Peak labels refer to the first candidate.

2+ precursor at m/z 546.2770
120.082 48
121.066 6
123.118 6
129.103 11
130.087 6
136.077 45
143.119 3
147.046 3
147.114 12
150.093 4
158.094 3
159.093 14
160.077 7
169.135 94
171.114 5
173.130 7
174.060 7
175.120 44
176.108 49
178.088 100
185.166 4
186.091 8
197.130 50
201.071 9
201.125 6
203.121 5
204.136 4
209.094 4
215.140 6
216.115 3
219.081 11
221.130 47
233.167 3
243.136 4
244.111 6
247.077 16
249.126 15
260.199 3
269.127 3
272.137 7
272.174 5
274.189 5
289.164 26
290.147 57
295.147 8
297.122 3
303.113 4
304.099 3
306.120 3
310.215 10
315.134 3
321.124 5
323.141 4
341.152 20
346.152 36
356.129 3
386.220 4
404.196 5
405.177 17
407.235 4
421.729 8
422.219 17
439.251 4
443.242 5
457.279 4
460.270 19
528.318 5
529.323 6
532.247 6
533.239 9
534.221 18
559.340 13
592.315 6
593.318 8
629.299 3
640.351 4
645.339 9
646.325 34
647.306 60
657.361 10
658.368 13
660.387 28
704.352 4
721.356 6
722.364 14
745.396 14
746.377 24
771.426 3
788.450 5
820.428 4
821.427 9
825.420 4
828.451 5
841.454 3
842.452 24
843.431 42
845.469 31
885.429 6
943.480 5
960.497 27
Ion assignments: 158.094 [y1-NH3], 159.093 [immonium W], 175.120 [y1], 219.081 [a2], 247.077 [b2], 274.189 [y2], 304.099 [b3], 443.242 [y3-NH3], 460.270 [y3], 559.340 [y4], 660.387 [y5], 771.426 [y6-NH3], 788.450 [y6], 828.451 [y7-NH3], 845.469 [y7], 960.497 [y8]
Peptide call: MDGQTVWVR
Reliability: highly likely
Monoisotopic mass: 1090.5230 Da
Precursor mass error: +15.1 ppm
Explained intensity: 16%
From protein: Aspartate--tRNA ligase, cytoplasmic (A0A8R2M3E1)
Location: 84-92
Observed mass: 1090.539 Da
Order not shown by the fragments: none

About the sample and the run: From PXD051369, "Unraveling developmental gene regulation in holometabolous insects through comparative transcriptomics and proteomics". The origin of the sample is Bombyx mori. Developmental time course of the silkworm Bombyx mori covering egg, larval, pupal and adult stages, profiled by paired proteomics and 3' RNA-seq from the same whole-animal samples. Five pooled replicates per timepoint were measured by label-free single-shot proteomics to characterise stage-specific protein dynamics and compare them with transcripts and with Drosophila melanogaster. Proteolysis: trypsin. Setup: Orbitrap Exploris 480, HCD.